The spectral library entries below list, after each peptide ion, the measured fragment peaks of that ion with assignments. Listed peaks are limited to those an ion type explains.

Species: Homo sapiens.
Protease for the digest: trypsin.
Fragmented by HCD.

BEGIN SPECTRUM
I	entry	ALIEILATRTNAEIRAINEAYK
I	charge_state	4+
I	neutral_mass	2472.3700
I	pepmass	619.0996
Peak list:
mass=147.113, height=10.1 [y1]
mass=157.133, height=40.4 [a2]
mass=185.128, height=23.3 [b2]
mass=199.181, height=5.9 [internal LI-CO]
mass=215.139, height=12.6 [internal IE-CO]
mass=227.175, height=3.6 [internal LI]
mass=243.134, height=15.5 [internal IE]
mass=292.165, height=1.7 [y2-H2O]
mass=298.212, height=5.2 [b3]
mass=310.176, height=11.2 [y2]
mass=314.170, height=1.7 [internal AEI]
mass=356.218, height=3.6 [internal LIE]
mass=381.213, height=5.0 [y3]
mass=427.255, height=5.8 [b4]
mass=539.306, height=22.5 [y9 2+]
mass=583.984, height=2.5 [y15 3+]
mass=584.314, height=3.4 [y15 3+ M+1]
mass=607.659, height=12.1 [y16 3+]
mass=645.353, height=25.5 [y17 3+]
mass=683.048, height=40.6 [y18 3+]
mass=726.062, height=84.0 [y19 3+]
mass=763.757, height=100.0 [y20 3+]
mass=866.948, height=1.3 [y15-NH3 2+]
mass=867.453, height=1.8 [y15-NH3 2+ M+1]
mass=902.469, height=3.6 [y16-NH3 2+]
mass=910.991, height=2.8 [y16 2+]
mass=959.013, height=2.4 [y17-NH3 2+]
mass=967.525, height=5.6 [y17 2+]
mass=1024.071, height=3.4 [y18 2+]
mass=1088.593, height=2.4 [y19 2+]
END SPECTRUM
Confidence in the match: confident

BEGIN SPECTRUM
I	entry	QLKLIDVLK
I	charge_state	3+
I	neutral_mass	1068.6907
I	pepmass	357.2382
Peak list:
mass=129.103, height=100.0 [y1-H2O]
mass=130.087, height=44.3 [y1-NH3]
mass=147.113, height=69.0 [y1]
mass=242.150, height=21.9 [b2]
mass=242.187, height=5.5 [y2-H2O]
mass=260.197, height=55.2 [y2]
mass=294.190, height=2.5 [y5 2+]
mass=328.187, height=11.3 [internal IDV]
mass=342.204, height=19.8 [internal LID]
mass=352.237, height=2.9 [b3-H2O]
mass=353.218, height=24.9 [b3-NH3]
mass=359.266, height=32.6 [y3]
mass=370.246, height=12.3 [b3]
mass=406.267, height=6.5 [y7-NH3 2+]
mass=414.784, height=12.0 [y7 2+]
mass=441.272, height=15.3 [internal LIDV]
mass=465.318, height=5.1 [b4-H2O]
mass=466.306, height=13.8 [b4-NH3]
mass=470.301, height=94.5 [internal KLID]
mass=474.293, height=88.4 [y4]
mass=483.332, height=28.1 [b4]
mass=569.366, height=4.4 [y5-H2O]
mass=587.378, height=38.5 [y5]
mass=700.462, height=64.8 [y6]
mass=711.445, height=11.4 [b6]
mass=792.497, height=14.3 [b7-H2O]
mass=828.558, height=3.6 [y7]
END SPECTRUM
Confidence in the match: confident

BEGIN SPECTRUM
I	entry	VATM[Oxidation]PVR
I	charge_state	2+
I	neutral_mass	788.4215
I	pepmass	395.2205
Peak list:
mass=143.119, height=25.7 [a2]
mass=145.098, height=1.4 [internal AT-CO]
mass=158.094, height=1.2 [y1-NH3]
mass=169.135, height=2.3 [internal PV-CO]
mass=171.114, height=16.7 [b2]
mass=173.093, height=3.0 [internal AT]
mass=175.120, height=17.5 [y1]
mass=197.130, height=2.2 [internal PV]
mass=227.643, height=1.8 [y4-CH4SO 2+]
mass=231.081, height=7.6 [internal TM[Oxidation]-H2O]
mass=249.092, height=8.8 [internal TM[Oxidation]]
mass=254.152, height=3.7 [b3-H2O]
mass=259.643, height=2.6 [y4 2+]
mass=272.162, height=3.9 [b3]
mass=274.189, height=2.0 [y2]
mass=278.168, height=2.8 [y5-CH4SO 2+]
mass=301.161, height=2.7 [y5-H2O 2+]
mass=310.167, height=5.6 [y5 2+]
mass=336.680, height=19.2 [y6-H2O 2+]
mass=353.232, height=3.4 [y3-H2O]
mass=354.215, height=10.2 [y3-NH3]
mass=363.222, height=1.6 [precursor-CH4SO 2+]
mass=371.242, height=100.0 [y3]
mass=386.215, height=6.3 [precursor-H2O 2+]
mass=401.188, height=1.9 [b4-H2O]
mass=454.280, height=13.6 [y4-CH4SO]
mass=518.279, height=18.7 [y4]
mass=555.328, height=44.3 [y5-CH4SO]
mass=601.315, height=1.3 [y5-H2O]
mass=619.327, height=33.4 [y5]
mass=626.366, height=24.8 [y6-CH4SO]
mass=672.353, height=6.8 [y6-H2O]
mass=690.364, height=17.0 [y6]
END SPECTRUM
Confidence in the match: confident

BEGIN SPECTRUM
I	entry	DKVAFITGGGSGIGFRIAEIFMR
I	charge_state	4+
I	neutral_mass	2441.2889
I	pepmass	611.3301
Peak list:
mass=115.050, height=2.6 [internal GG]
mass=120.080, height=13.2 [imm. F]
mass=131.081, height=4.5 [internal TG-CO]
mass=143.117, height=3.3 [internal VA-CO]
mass=159.076, height=7.9 [internal TG]
mass=171.112, height=2.4 [internal VA]
mass=172.071, height=1.7 [internal GGG]
mass=175.118, height=10.1 [y1]
mass=215.138, height=2.9 [internal IT]
mass=216.097, height=3.0 [internal TGG]
mass=219.112, height=2.7 [internal AF]
mass=226.118, height=5.8 [b2-H2O]
mass=233.164, height=4.7 [internal FI-CO]
mass=244.128, height=5.5 [b2]
mass=259.103, height=2.2 [internal GGGS]
mass=261.158, height=2.1 [internal FI]
mass=289.132, height=3.1 [y2-NH3]
mass=306.158, height=2.3 [y2]
mass=318.180, height=6.9 [internal VAF]
mass=325.186, height=4.5 [b3-H2O]
mass=343.196, height=6.0 [b3]
mass=379.214, height=4.7 [b7-H2O 2+]
mass=388.219, height=4.6 [b7 2+]
mass=407.725, height=2.7 [b8-H2O 2+]
mass=414.233, height=8.2 [b4]
mass=431.264, height=3.5 [internal VAFI]
mass=436.196, height=2.5 [y3-NH3]
mass=445.245, height=2.0 [b9 2+]
mass=446.277, height=3.1 [internal KVAF]
mass=453.226, height=5.0 [y3]
mass=518.290, height=2.2 [y8 2+]
mass=533.308, height=4.8 [a5]
mass=543.288, height=3.5 [b5-H2O]
mass=544.277, height=2.6 [b5-NH3]
mass=561.301, height=47.1 [b5]
mass=566.310, height=11.1 [y4]
mass=591.823, height=6.1 [y9 2+]
mass=607.075, height=2.1 [precursor-NH3 4+]
mass=607.326, height=2.1 [precursor-NH3 4+ M+1]
mass=620.334, height=61.2 [y10 2+]
mass=646.390, height=6.0 [a6]
mass=656.374, height=2.8 [b6-H2O]
mass=674.384, height=32.3 [b6]
mass=676.876, height=13.0 [y11 2+]
mass=695.354, height=5.2 [y5]
mass=705.387, height=39.8 [y12 2+]
mass=748.902, height=18.7 [y13 2+]
mass=757.422, height=2.3 [b7-H2O]
mass=766.389, height=5.0 [y6]
mass=768.403, height=2.5 [y14-H2O 2+]
mass=775.431, height=4.2 [b7]
mass=777.413, height=27.1 [y14 2+]
mass=796.919, height=3.8 [y15-H2O 2+]
mass=797.419, height=4.1 [y15-H2O 2+ M+1]
mass=805.924, height=51.6 [y15 2+]
mass=825.429, height=8.0 [y16-H2O 2+]
mass=834.434, height=100.0 [y16 2+]
mass=875.953, height=5.9 [y17-H2O 2+]
mass=876.453, height=7.2 [y17-NH3 2+]
mass=879.473, height=4.0 [y7]
mass=884.958, height=45.1 [y17 2+]
mass=932.493, height=1.8 [y18-H2O 2+]
mass=1090.547, height=2.2 [b12]
mass=1222.635, height=3.6 [y10-NH3]
END SPECTRUM
Confidence in the match: confident

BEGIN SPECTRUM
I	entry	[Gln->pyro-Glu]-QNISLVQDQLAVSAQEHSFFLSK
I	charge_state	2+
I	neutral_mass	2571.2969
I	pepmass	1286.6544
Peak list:
mass=129.103, height=3.7 [y1-H2O]
mass=147.112, height=4.7 [y1]
mass=201.122, height=5.3 [internal IS]
mass=234.144, height=10.7 [y2]
mass=311.170, height=23.8 [a3]
mass=339.165, height=29.8 [b3]
mass=347.228, height=13.1 [y3]
mass=372.152, height=8.8 [internal QDQ]
mass=408.187, height=100.0 [b4-H2O]
mass=426.194, height=50.0 [b4]
mass=471.221, height=8.9 [internal VQDQ]
mass=494.292, height=11.8 [y4]
mass=511.282, height=7.5 [a5]
mass=521.272, height=83.8 [b5-H2O]
mass=539.283, height=56.0 [b5]
mass=638.349, height=67.9 [b6]
mass=728.405, height=10.2 [y6]
mass=837.916, height=8.0 [y15-NH3 2+]
mass=865.448, height=25.4 [y7]
mass=959.478, height=8.4 [y17-NH3 2+]
mass=994.489, height=9.8 [y8]
mass=1017.531, height=8.1 [y18 2+]
mass=1104.554, height=10.6 [b10-H2O]
mass=1122.570, height=47.6 [b10]
mass=1193.591, height=34.6 [y10]
mass=1278.147, height=9.6 [precursor-NH3 2+]
mass=1280.624, height=89.0 [y11]
mass=1379.705, height=42.7 [b13]
mass=1450.735, height=53.6 [b14]
mass=1563.814, height=9.2 [y14]
END SPECTRUM
Confidence in the match: confident